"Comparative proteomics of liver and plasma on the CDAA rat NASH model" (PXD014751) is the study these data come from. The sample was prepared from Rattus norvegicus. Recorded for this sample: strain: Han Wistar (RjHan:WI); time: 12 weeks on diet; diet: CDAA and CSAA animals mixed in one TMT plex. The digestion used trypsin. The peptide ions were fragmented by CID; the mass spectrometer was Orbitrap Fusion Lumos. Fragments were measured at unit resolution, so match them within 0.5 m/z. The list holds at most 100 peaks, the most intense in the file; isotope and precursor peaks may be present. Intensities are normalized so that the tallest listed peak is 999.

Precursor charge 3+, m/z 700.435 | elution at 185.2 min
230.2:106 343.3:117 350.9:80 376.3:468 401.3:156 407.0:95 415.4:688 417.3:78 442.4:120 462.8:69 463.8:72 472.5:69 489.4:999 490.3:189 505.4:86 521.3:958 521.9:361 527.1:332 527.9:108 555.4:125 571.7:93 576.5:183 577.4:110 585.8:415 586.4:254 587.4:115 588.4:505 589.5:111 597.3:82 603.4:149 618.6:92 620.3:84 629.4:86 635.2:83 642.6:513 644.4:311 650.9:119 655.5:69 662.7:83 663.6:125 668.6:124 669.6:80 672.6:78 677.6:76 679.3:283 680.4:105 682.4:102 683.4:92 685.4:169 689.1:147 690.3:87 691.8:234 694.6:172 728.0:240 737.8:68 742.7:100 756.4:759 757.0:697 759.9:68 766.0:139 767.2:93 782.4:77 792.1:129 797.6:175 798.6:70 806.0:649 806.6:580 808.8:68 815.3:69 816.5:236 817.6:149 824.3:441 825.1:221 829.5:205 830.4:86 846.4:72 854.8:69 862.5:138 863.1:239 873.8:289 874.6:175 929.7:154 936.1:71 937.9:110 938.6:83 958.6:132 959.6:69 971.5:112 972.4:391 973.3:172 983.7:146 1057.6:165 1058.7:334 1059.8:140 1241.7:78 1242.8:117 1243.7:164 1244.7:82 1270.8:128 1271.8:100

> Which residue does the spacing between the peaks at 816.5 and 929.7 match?
The distance between the peaks is 113.2, which fits the residue mass of leucine or isoleucine (L/I), 113.1.

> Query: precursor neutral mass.
With 1.00728 as the proton mass, (m/z − 1.00728) × 3 = 2098.283 Da.

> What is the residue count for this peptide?
12 residues long.

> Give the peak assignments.
y(1) +K[+229.1629]	376.3
y(2) +L	489.4
y(3) +V	588.4
y(5) +DL	816.5
y(6) +L	929.7
y(7) +E	1058.7
y(9) +PD	1270.8
y(11)^2 +LE	757.0
b(2)^2 +[+229.1629]-K[+229.1629]L	350.9
b(3) +E	829.5
b(3)^2	415.4
b(4)^2 +P	463.8
b(5)^2 +D	521.3
b(6)^2 +E	585.8
b(7)^2 +L	642.6
b(9)^2 +DL	756.4
b(10)^2 +V	806.0
b(11)^2 +L	862.5
a(2)	672.6
prec-H2O^3	694.6
y(2) isotope	490.3
y(3) isotope	589.5
y(5) isotope	817.6
b(3) isotope	830.4
y(7) isotope	1059.8
y(9) isotope	1271.8

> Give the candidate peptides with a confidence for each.
- [+229.1629]-K[+229.1629]LEPDELDLVLK[+229.1629] [99%]